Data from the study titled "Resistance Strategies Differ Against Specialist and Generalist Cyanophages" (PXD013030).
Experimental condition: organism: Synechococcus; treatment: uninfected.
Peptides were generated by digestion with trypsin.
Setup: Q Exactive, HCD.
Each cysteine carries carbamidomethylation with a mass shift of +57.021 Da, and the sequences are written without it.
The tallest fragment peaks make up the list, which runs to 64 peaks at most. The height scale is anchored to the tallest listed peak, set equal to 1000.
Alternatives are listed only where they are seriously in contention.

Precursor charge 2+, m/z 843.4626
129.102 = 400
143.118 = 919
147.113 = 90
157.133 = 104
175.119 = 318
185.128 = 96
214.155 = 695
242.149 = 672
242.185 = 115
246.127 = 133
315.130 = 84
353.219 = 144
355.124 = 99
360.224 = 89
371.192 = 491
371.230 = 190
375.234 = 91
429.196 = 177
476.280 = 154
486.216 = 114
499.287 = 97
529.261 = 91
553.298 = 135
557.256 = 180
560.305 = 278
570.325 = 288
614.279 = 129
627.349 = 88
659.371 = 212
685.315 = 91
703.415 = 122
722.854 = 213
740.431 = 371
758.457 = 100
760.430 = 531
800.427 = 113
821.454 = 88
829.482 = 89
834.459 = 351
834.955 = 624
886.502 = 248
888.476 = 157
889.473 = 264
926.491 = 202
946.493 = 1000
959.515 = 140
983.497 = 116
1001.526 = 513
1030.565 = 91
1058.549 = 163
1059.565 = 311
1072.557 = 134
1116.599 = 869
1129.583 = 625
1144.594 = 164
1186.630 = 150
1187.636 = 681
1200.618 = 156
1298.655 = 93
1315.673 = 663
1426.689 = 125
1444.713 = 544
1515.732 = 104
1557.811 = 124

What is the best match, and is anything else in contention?
KLEQAGLGEGGGITTVR
Confidence: 99%

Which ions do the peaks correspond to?
175.119 (y1); 242.149 (internal AGL); 242.185 (b2); 353.219 (b3-H2O); 371.192 (internal LEQ); 371.230 (b3); 375.234 (y3); 476.280 (y4); 499.287 (b4); 553.298 (b5-NH3); 570.325 (b5); 627.349 (b6); 703.415 (y7); 740.431 (b7); 760.430 (y8); 834.459 (p-H2O^2+); 834.955 (p-NH3^2+); 889.473 (y9); 926.491 (b9); 946.493 (y10); 983.497 (b10); 1059.565 (y11); 1116.599 (y12); 1187.636 (y13); 1298.655 (y14-NH3); 1315.673 (y14); 1444.713 (y15); 1557.811 (y16)

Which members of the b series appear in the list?
b2, b3, b4, b5, b6, b7, b9 and b10.

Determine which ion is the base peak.
The peak at m/z 946.493 belongs to y10, i.e. the last 10 residues (GEGGGITTVR), charge 1+.

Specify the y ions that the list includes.
y1, y3, y4, y7, y8, y9, y10, y11, y12, y13, y14, y15 and y16.